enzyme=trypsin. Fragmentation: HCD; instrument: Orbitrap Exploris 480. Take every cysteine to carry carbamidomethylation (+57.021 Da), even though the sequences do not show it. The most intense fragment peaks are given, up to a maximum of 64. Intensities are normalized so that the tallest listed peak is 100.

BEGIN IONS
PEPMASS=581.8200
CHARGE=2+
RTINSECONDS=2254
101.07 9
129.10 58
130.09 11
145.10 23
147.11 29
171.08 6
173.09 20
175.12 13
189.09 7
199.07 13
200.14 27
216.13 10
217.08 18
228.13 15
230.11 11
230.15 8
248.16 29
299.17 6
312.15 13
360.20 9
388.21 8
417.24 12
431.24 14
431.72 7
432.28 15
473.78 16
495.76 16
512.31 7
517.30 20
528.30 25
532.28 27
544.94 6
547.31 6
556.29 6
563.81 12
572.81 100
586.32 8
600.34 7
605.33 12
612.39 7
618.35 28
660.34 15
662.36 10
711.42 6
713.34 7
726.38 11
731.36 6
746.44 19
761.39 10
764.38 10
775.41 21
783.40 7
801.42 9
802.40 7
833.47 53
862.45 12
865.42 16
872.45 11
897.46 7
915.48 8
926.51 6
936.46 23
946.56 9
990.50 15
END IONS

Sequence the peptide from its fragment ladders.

From precursor m/z 581.8200 and charge 2+, the neutral mass comes to 1161.625 Da.

y ions in order from the C-terminus, measured from water plus a proton (19.018):
y1 147.11: +128.09 = K
y2 248.16: +101.05 = T
y4 432.28: +184.12 = a gap that fits A + L/I (order open)
y5 547.31: +115.03 = D
y6 618.35: +71.04 = A
y7 746.44: +128.09 = K
y8 833.47: +87.03 = S
y9 946.56: +113.09 = L/I
Difference between MH+ and the last y ion: 216.07 = a gap that fits D + T, or E + S (order open)

The b series is read from the N-terminus and starts from a proton (1.007):
b2 217.08: +216.07 = a gap that fits D + T, or E + S (order open)
b(n) 731.36: +514.28 = an open gap
b(n) 802.40: +71.04 = A
b(n) 915.48: +113.08 = L/I
Last b -> MH+ - H2O (whole peptide): 229.14 = a gap that fits K + T (order open)

Partial sequence: <216.07>LSKADALTK. Any L could be I.

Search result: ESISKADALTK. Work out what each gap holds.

216.07 Da is ES, whose residues add up to 216.075.
The peptide's calculated mass is 1161.624 Da.

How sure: confident
Identified fragments:
* 129.10 = y1-H2O
* 130.09 = y1-NH3
* 147.11 = y1
* 189.09 = a2
* 199.07 = b2-H2O
* 200.14 = internal-KA
* 216.13 = internal-SK
* 217.08 = b2
* 230.15 = y2-H2O
* 248.16 = y2
* 312.15 = b3-H2O
* 417.24 = y8^2
* 432.28 = y4
* 473.78 = y9^2
* 517.30 = y10^2
* 547.31 = y5
* 572.81 = precursor-H2O^2
* 600.34 = y6-H2O
* 618.35 = y6
* 713.34 = b7-H2O
* 731.36 = b7
* 746.44 = y7
* 802.40 = b8
* 833.47 = y8
* 897.46 = b9-H2O
* 915.48 = b9
* 946.56 = y9
Probable co-eluting peptide: NLATSQM(ox)VQR, 2+, precursor 582.30. Ions: y1 175.12, b2 228.13, b3 299.17, y6 764.38, y7 865.42, y8 936.46